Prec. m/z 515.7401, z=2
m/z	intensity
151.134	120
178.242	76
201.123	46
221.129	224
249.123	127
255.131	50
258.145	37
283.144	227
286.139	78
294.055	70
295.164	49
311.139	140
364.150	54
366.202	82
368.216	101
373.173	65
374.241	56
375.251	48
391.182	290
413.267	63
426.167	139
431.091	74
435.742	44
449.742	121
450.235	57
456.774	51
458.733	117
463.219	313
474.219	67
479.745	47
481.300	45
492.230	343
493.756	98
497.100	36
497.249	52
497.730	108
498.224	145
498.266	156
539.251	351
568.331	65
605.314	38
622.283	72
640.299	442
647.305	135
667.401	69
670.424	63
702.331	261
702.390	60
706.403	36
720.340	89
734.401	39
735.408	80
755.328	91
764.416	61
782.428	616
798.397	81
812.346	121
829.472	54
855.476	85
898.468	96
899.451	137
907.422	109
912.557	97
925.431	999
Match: YFDLTDGLS
Probability: 99%
Close rivals: none
Mods: none
Calculated mass: 1029.4655 Da
Bonds covered: 7 of 8
Organism: Homo sapiens
Neutral mass: 1029.466 Da
Ion assignments:
mz,ion
391.182,y4+
492.230,y5+
605.314,y6+
720.340,y7+
311.139,b2+
426.167,b3+
539.251,b4+
640.299,b5+
755.328,b6+
812.346,b7+
925.431,b8+
201.123,y2-H2O+
258.145,y3-H2O+
373.173,y4-H2O+
474.219,y5-H2O+
702.331,y7-H2O+
622.283,b5-H2O+
907.422,b8-H2O+
283.144,a2+
286.139,int(DGL)

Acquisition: Sample species: Homo sapiens. Sample details: material: CD34-enriched hematopoietic progenitor cells from mobilized blood; clinical group: benign (no hematological malignancy); extract: HLA class I peptides (W6/32 immunoaffinity); method: nano-LC-MS/MS, Orbitrap Fusion Lumos, CID, positive. Data were acquired on peptides that had not been treated with a protease. Note that fragmentation was by CID.